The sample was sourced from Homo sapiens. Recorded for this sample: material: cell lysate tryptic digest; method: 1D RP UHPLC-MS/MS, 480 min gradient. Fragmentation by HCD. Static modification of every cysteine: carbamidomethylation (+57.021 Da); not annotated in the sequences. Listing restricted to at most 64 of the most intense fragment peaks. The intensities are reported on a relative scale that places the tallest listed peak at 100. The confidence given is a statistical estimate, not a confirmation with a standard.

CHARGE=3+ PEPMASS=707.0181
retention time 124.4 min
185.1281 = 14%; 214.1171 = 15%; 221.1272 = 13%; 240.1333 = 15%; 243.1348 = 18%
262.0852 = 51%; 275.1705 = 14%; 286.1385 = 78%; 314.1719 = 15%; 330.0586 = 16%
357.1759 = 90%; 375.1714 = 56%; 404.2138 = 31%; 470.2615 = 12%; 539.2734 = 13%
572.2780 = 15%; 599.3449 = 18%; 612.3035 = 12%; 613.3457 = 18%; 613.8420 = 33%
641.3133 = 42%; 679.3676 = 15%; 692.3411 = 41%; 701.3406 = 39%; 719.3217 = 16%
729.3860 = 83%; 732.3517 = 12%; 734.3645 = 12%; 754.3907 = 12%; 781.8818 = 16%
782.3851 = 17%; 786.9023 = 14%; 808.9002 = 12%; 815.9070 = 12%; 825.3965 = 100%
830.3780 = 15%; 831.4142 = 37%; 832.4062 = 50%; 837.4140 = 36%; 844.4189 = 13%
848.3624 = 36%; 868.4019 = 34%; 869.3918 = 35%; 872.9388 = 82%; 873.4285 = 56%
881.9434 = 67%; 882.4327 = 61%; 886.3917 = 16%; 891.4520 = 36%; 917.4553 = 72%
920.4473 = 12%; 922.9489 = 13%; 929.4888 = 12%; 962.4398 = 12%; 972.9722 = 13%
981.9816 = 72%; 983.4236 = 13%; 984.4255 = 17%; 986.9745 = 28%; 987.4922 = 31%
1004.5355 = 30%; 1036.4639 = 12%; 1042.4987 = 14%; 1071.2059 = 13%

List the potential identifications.
#1 [+43.0058]-LEALSVKEETKEDAEEKQ: 99%

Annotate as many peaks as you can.
y2 at 275.1705 | y3 at 404.2138 | y6 at 719.3217 | y7 at 848.3624 | y12^2 at 732.3517 | y13^2 at 781.8818 | y14^2 at 825.3965 | y15^2 at 881.9434 | y16^2 at 917.4553 | y17^2 at 981.9816 | b2 at 286.1385 | b3 at 357.1759 | b4 at 470.2615 | b16^2 at 922.9489 | b17^2 at 986.9745 | y15-H2O^2 at 872.9388 | y15-NH3^2 at 873.4285 | y17-H2O^2 at 972.9722 | b5-H2O at 539.2734 | parent-NH3^3 at 701.3406 | int. AL at 185.1281 | int. EAL at 314.1719 | y13^2 iso1 at 782.3851

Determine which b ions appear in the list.
b2, b3, b4, b16 and b17.